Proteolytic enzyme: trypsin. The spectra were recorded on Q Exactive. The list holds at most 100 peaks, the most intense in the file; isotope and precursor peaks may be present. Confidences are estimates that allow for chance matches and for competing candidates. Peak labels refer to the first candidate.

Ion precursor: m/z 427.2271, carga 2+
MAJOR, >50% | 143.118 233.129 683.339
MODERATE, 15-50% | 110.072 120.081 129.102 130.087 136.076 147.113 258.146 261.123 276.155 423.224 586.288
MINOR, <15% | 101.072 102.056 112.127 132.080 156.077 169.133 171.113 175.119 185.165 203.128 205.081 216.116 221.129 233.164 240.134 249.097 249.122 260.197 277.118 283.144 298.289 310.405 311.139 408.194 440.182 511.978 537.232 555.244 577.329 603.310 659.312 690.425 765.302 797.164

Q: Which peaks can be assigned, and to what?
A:
147.113 → y1
276.155 → y2
423.224 → y3
586.288 → y4
683.339 → y5
171.113 → b2
129.102 → y1-H2O
130.087 → y1-NH3
258.146 → y2-H2O
143.118 → a2
233.129 → internal PY-CO
249.122 → internal FE-CO
261.123 → internal PY
277.118 → internal FE
283.144 → internal YF-CO
311.139 → internal YF
408.194 → internal PYF
440.182 → internal YFE
537.232 → internal PYFE
102.056 → imm(E)
120.081 → imm(F)
136.076 → imm(Y)

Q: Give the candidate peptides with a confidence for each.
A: AVPYFEK
Certainty: secure, 99%

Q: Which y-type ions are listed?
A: y1, y2, y3, y4 and y5.

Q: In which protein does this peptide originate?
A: 2,3-bisphosphoglycerate-dependent phosphoglycerate mutase (gpmA, S6A5A8, Treponema pedis), residues 158 to 164.